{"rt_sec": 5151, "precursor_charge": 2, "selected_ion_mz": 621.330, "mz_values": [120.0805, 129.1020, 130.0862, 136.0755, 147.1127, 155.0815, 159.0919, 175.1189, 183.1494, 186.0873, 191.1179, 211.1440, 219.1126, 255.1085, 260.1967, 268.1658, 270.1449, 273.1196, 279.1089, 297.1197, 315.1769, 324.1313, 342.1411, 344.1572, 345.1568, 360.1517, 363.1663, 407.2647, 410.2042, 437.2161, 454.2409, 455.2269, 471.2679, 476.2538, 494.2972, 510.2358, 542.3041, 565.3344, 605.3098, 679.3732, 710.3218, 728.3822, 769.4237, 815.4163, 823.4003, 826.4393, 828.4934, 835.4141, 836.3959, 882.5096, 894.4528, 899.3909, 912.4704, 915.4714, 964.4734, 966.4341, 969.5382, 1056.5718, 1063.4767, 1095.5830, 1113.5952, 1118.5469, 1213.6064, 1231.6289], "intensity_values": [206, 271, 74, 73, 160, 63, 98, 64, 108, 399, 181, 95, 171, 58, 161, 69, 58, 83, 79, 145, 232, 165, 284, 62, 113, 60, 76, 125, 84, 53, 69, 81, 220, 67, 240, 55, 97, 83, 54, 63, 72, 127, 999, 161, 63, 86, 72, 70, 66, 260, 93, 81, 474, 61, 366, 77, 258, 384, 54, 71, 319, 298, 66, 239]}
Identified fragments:
147.1127,y_1 +K
260.1967,y_2 +L
407.2647,y_3 +F
494.2972,y_4 +S
565.3344,y_5 +A
769.4237,y_7 +FG
882.5096,y_8 +L
969.5382,y_9 +S
1056.5718,y_10 +S
1113.5952,y_11 +G
186.0873,b_2 +[Carbamidomethyl]-AG
273.1196,b_3 +S
360.1517,b_4 +S
129.1020,y_1-18
130.0862,y_1-17
1095.5830,y_11-18
255.1085,b_3-18
342.1411,b_4-18
455.2269,b_5-18
363.1663,internal FGAS
120.0805,Imm-F
Call: [Carbamidomethyl]-AGSSLFGASFLK, probability 85%
Monoisotopic mass: 1240.6452 Da; Share of listed intensity explained: 48%; From protein: Cytosol aminopeptidase domain-containing protein (g.27273, A0A1B6GLC1); Measured neutral mass: 1240.645 Da

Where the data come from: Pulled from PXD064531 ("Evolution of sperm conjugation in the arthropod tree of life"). Experimental condition: organism: Cuerna striata; material: spermatostyles (pooled from several males); extract: SDS-PAGE gel slice, in-gel tryptic digest; fraction: gel slice 3. The protein sample was treated with trypsin for digestion. Tandem mass spectra were obtained on Orbitrap Fusion Lumos.